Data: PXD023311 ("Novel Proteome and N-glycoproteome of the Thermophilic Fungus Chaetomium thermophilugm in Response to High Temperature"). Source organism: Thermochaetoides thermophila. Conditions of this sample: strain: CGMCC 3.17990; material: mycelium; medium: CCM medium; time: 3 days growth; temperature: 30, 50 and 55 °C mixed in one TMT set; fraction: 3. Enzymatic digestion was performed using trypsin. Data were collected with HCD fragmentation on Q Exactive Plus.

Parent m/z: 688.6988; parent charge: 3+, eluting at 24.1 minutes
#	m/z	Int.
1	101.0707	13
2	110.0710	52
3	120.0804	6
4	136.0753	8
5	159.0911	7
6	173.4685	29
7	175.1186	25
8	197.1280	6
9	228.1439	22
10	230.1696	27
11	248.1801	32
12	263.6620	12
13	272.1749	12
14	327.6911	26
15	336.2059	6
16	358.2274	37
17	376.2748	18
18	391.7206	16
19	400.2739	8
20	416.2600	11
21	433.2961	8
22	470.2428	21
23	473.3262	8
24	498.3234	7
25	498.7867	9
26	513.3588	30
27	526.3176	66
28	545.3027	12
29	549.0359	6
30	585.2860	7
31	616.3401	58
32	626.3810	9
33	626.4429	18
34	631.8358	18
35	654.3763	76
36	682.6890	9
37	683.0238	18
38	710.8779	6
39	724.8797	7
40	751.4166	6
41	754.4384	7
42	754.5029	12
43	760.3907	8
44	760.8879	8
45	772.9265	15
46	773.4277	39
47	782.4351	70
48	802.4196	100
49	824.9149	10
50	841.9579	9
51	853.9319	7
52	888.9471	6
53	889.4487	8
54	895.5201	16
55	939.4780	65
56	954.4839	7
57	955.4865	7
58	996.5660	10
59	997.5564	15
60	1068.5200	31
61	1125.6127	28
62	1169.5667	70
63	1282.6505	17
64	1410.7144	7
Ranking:
#1 (tmt)-GAPAQQITEHWAEQLR, 0.99
Precursor error: -0.3 ppm | Backbone bonds with an ion: 14 of 15 | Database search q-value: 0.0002 | Protein match: CCR4-Not complex 3'-5'-exoribonuclease subunit Ccr4 (CTHT_0068500, G0SH31) | Species: Chaetomium thermophilum | Measured neutral mass: 2063.075 Da | Residues the ladder does not order: P3-A4
Ions assigned: {"175.1186": "y1", "416.2600": "y3", "545.3027": "y4", "616.3401": "y5", "802.4196": "y6", "939.4780": "y7", "470.2428": "y7^2+", "1068.5200": "y8", "1169.5667": "y9", "585.2860": "y9^2+", "1282.6505": "y10", "1410.7144": "y11", "853.9319": "y14^2+", "889.4487": "y15^2+", "358.2274": "b2", "526.3176": "b4", "654.3763": "b5", "782.4351": "b6", "895.5201": "b7", "996.5660": "b8", "1125.6127": "b9", "631.8358": "b10^2+", "724.8797": "b11^2+", "760.3907": "b12^2+", "824.9149": "b13^2+", "888.9471": "b14^2+", "760.8879": "y12-18^2+", "498.3234": "a4", "626.3810": "a5", "754.4384": "a6", "682.6890": "parent-18^3+", "683.0238": "parent-17^3+", "101.0707": "imm Q", "110.0710": "imm H", "159.0911": "imm W", "230.1696": "cleaved tag"}